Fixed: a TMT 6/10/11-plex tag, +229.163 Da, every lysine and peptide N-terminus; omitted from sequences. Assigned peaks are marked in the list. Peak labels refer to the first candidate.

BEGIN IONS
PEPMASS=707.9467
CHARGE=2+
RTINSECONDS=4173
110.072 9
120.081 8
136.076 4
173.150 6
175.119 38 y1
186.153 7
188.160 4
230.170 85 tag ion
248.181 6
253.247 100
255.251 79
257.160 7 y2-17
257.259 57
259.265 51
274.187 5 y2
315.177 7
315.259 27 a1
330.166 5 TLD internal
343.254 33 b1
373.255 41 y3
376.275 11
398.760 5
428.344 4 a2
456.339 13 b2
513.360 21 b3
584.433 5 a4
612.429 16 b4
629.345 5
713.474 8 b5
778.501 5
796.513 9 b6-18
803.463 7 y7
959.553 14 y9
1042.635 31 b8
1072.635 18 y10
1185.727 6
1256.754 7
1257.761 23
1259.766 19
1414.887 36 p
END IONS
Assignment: LLGVTTLDVVR (99%)
Modified residues: only the fixed ones | Molecular formula: C61[13C]4H116N15[15N]O18 | Theoretical neutral mass: 1413.8758 Da | Error: +2.1 ppm | Share of listed intensity explained: 50% | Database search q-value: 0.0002

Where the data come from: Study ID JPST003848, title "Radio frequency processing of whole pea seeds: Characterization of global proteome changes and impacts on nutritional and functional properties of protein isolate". The biological source of the sample is Lathyrus oleraceus subsp. oleraceus. The sample: material: seed protein isolate. Cleavage enzyme: trypsin. The measurements were made on Q Exactive.